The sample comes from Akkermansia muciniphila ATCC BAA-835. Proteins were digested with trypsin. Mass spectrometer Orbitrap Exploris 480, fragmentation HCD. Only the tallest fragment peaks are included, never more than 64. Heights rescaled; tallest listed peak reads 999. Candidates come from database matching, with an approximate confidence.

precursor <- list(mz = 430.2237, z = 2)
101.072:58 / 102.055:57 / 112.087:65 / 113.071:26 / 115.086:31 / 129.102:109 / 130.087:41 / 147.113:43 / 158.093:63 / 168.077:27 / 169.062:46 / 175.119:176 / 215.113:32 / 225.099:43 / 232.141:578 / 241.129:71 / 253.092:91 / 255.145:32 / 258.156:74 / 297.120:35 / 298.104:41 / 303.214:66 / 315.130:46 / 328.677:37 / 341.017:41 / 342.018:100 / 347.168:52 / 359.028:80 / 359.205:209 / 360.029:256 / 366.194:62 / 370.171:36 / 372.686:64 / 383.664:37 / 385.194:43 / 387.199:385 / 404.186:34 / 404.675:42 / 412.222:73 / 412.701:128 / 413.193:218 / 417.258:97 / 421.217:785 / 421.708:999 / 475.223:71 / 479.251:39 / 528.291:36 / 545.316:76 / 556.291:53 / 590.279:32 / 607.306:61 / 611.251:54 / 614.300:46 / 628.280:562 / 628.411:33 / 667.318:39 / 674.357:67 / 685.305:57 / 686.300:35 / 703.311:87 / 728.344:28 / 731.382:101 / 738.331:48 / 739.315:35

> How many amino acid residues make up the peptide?
It contains 7 residues.

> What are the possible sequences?
* QGEQNKR - 99%

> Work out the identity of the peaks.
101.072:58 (a1) / 102.055:57 (imm E) / 112.087:65 (imm R-NH3) / 113.071:26 (unknown) / 115.086:31 (unknown) / 129.102:109 (unknown) / 130.087:41 (unknown) / 147.113:43 (unknown) / 158.093:63 (a2) / 168.077:27 (b2-H2O) / 169.062:46 (b2-NH3) / 175.119:176 (y1) / 215.113:32 (unknown) / 225.099:43 (unknown) / 232.141:578 (unknown) / 241.129:71 (unknown) / 253.092:91 (unknown) / 255.145:32 (unknown) / 258.156:74 (unknown) / 297.120:35 (b3-H2O) / 298.104:41 (b3-NH3) / 303.214:66 (y2) / 315.130:46 (b3) / 328.677:37 (y5-H2O(2+)) / 341.017:41 (unknown) / 342.018:100 (unknown) / 347.168:52 (unknown) / 359.028:80 (unknown) / 359.205:209 (unknown) / 360.029:256 (unknown) / 366.194:62 (y6(2+)) / 370.171:36 (unknown) / 372.686:64 (unknown) / 383.664:37 (unknown) / 385.194:43 (unknown) / 387.199:385 (unknown) / 404.186:34 (unknown) / 404.675:42 (unknown) / 412.222:73 (unknown) / 412.701:128 (unknown) / 413.193:218 (unknown) / 417.258:97 (y3) / 421.217:785 (parent-H2O(2+)) / 421.708:999 (parent-NH3(2+)) / 475.223:71 (unknown) / 479.251:39 (unknown) / 528.291:36 (y4-NH3) / 545.316:76 (y4) / 556.291:53 (unknown) / 590.279:32 (unknown) / 607.306:61 (unknown) / 611.251:54 (unknown) / 614.300:46 (unknown) / 628.280:562 (unknown) / 628.411:33 (unknown) / 667.318:39 (b6-H2O) / 674.357:67 (y5) / 685.305:57 (unknown) / 686.300:35 (unknown) / 703.311:87 (unknown) / 728.344:28 (unknown) / 731.382:101 (y6) / 738.331:48 (unknown) / 739.315:35 (unknown)

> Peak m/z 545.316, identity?
Peak m/z 545.316 -> y4: the last 4 residues (QNKR), charge 1+.